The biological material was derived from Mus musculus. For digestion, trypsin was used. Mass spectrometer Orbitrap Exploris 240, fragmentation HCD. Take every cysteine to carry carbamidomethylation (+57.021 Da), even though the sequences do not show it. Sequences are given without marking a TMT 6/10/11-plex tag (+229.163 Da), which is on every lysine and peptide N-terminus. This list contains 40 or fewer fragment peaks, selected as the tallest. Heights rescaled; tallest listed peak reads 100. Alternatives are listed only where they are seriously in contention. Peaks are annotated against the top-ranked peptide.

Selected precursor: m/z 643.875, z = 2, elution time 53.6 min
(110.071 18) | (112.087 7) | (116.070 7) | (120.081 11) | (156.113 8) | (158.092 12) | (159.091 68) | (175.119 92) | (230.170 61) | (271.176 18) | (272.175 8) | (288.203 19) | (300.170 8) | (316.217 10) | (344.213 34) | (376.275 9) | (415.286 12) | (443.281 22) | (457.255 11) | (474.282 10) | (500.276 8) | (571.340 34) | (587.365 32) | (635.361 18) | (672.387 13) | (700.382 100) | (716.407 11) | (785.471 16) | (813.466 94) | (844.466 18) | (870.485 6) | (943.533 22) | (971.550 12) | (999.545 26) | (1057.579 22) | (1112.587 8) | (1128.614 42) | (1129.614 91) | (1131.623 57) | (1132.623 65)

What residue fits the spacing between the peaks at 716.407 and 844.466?
The match is glutamine (Q): gap 128.059, residue mass 128.059.

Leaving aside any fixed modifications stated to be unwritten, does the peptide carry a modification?
No, there is none to report.

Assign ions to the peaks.
175.12 [y1]; 288.20 [y2]; 474.28 [y3]; 587.37 [y4]; 716.41 [y5]; 844.47 [y6]; 943.53 [y7]; 344.21 [b1]; 443.28 [b2]; 571.34 [b3]; 700.38 [b4]; 813.47 [b5]; 999.55 [b6]; 158.09 [y1-NH3]; 271.18 [y2-NH3]; 457.26 [y3-NH3]; 316.22 [a1]; 415.29 [a2]; 672.39 [a4]; 785.47 [a5]; 971.55 [a6]; 635.36 [p-NH3²⁺]; 272.18 [internal LW-CO]; 300.17 [internal LW]; 112.09 [imm(R-NH3)]; 159.09 [imm(W)]; 230.17 [intact tag]

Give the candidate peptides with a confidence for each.
NVQELWLR
Estimated confidence: 99%

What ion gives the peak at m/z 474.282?
m/z 474.282 is y3: the last 3 residues (WLR), charge 1+.

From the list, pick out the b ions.
b1, b2, b3, b4, b5 and b6.

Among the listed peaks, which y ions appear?
y1, y2, y3, y4, y5, y6 and y7.